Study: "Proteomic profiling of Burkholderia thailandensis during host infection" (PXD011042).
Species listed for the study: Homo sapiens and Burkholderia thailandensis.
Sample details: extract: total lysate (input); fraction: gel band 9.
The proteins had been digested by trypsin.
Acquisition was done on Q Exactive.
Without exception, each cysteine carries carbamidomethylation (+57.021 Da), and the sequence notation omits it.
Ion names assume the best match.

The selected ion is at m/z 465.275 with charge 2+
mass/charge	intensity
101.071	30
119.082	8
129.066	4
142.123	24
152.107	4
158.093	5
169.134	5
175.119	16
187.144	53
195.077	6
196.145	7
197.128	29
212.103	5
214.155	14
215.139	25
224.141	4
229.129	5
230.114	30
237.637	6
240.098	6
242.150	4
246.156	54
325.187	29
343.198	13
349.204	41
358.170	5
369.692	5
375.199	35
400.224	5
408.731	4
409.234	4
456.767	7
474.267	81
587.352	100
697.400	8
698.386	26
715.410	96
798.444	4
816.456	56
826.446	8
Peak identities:
175.12  y1
246.16  y2
375.20  y3
474.27  y4
237.64  y4^2
587.35  y5
715.41  y6
816.46  y7
408.73  y7^2
215.14  b2
343.20  b3
158.09  y1-NH3
229.13  y2-NH3
358.17  y3-NH3
697.40  y6-H2O
698.39  y6-NH3
349.20  y6-H2O^2
798.44  y7-H2O
197.13  b2-H2O
325.19  b3-H2O
187.14  a2
212.10  int TQ-H2O
214.16  int QI-CO
230.11  int TQ
242.15  int QI
101.07  imm Q
409.23  y7^2 iso1
Possible identities:
1. ITQIVEAR [0.99]
Modified residues: none; Formula: C40H72N12O13; Intensity explained: 89%; Backbone bonds with an ion: 7 of 7; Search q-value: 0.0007; Precursor neutral mass: 928.535 Da